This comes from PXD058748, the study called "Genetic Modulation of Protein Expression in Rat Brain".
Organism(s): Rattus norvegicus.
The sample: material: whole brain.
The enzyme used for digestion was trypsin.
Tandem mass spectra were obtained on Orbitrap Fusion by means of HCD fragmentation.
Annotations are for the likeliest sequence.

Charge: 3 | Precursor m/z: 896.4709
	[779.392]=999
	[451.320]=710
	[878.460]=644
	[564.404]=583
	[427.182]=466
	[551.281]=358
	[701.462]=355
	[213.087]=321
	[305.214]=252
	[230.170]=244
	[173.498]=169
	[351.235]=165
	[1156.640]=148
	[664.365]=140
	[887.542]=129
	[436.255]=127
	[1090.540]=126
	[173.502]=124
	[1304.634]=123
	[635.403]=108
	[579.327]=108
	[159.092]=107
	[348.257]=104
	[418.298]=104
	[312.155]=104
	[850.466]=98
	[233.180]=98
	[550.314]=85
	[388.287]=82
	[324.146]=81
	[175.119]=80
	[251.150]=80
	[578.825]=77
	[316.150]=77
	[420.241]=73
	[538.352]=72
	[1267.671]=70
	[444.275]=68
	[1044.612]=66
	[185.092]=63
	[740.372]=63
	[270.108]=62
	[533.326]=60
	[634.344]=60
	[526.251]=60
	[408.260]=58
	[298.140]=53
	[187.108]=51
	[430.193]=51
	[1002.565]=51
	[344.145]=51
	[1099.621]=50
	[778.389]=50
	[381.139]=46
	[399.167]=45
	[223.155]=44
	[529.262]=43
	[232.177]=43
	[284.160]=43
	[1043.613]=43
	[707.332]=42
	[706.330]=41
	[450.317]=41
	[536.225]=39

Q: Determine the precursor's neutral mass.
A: Applying (m/z − 1.00728) × 3 yields 2686.391 Da.

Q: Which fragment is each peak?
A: y1 +K(tmtpro) (451.320), y2 +L (564.404), y3 +H (701.462), y3++ (351.235), y4 +W (887.542), y4++ (444.275), y5 +D (1002.565), y6 +P (1099.621), y6++ (550.314), y7 +G (1156.640), y7++ (578.825), b1 +(tmtpro)-M (436.255), b2 +D (551.281), b3 +I (664.365), b4 +D (779.392), b5 +V (878.460), b7 +PD (1090.540), b9 +VD (1304.634), y8-NH3 (1267.671), y8-NH3++ (634.344), a1 (408.260), a5 (850.466), int. PD-CO (185.092), int. PD (213.087), int. HL-CO (223.155), int. HL (251.150), int. GPD (270.108), int. DVP (312.155), int. WH (324.146), int. DID (344.145), int. PDW (399.167), int. DVPD (427.182), int. PDVDV (526.251), int. PDWH (536.225), imm(W) (159.092), tag ion (305.214), y7++ isotope (579.327)

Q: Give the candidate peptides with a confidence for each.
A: (tmtpro)-MDIDVPDVDVQGPDWHLK(tmtpro) (near certain)

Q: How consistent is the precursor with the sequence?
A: The theoretical value, m/z 896.4713, yields a relative error of -0.5 ppm.

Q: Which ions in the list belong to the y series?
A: y1, y2, y3, y4, y5, y6 and y7.

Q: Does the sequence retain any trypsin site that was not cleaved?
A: There are none.

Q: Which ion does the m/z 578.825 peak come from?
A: That's y7++ at m/z 578.825, in other words the last 7 residues (GPDWHLK), charge 2+.